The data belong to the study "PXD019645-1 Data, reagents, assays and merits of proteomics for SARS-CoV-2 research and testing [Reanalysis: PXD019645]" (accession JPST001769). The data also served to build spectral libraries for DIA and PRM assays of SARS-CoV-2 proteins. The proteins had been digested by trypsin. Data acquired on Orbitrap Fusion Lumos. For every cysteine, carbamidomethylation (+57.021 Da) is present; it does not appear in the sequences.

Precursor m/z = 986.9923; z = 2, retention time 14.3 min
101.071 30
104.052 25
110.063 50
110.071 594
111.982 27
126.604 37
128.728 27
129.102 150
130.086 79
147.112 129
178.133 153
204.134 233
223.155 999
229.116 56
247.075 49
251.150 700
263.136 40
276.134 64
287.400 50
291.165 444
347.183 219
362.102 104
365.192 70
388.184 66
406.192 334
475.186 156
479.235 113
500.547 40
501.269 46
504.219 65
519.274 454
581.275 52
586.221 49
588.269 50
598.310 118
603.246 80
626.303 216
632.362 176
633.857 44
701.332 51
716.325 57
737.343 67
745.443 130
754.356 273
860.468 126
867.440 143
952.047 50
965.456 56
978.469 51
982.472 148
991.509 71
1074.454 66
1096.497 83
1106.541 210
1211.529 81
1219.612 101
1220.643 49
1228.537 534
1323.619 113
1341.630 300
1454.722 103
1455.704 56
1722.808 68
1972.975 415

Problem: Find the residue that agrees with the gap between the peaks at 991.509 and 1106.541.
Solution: Delta = 115.032; match: aspartate (D) (residue mass 115.027).

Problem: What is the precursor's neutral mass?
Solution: 1971.970 Da, found by subtracting 1.00728 from the m/z and multiplying the difference by 2.

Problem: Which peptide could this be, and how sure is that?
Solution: HINNFQLDMDLILDSGK (99%)

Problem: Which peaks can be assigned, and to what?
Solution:
| m/z | ion |
|---|---|
| 147.112 | y1 |
| 204.134 | y2 |
| 291.165 | y3 |
| 406.192 | y4 |
| 519.274 | y5 |
| 632.362 | y6 |
| 745.443 | y7 |
| 860.468 | y8 |
| 991.509 | y9 |
| 1106.541 | y10 |
| 1219.612 | y11 |
| 251.150 | b2 |
| 365.192 | b3 |
| 479.235 | b4 |
| 626.303 | b5 |
| 754.356 | b6 |
| 867.440 | b7 |
| 982.472 | b8 |
| 1228.537 | b10 |
| 1341.630 | b11 |
| 129.102 | y1-H2O |
| 130.086 | y1-NH3 |
| 388.184 | y4-H2O |
| 501.269 | y5-H2O |
| 347.183 | b3-H2O |
| 1323.619 | b11-H2O |
| 223.155 | a2 |
| 598.310 | a5 |
| 978.469 | precursor-NH3++ |
| 1972.975 | precursor |
| 229.116 | int(LD) |
| 247.075 | int(DM) |
| 276.134 | int(FQ) |
| 362.102 | int(DMD) |
| 475.186 | int(LDMD) |
| 504.219 | int(NNFQ) |
| 101.071 | immonium Q |
| 104.052 | immonium M |
| 110.071 | immonium H |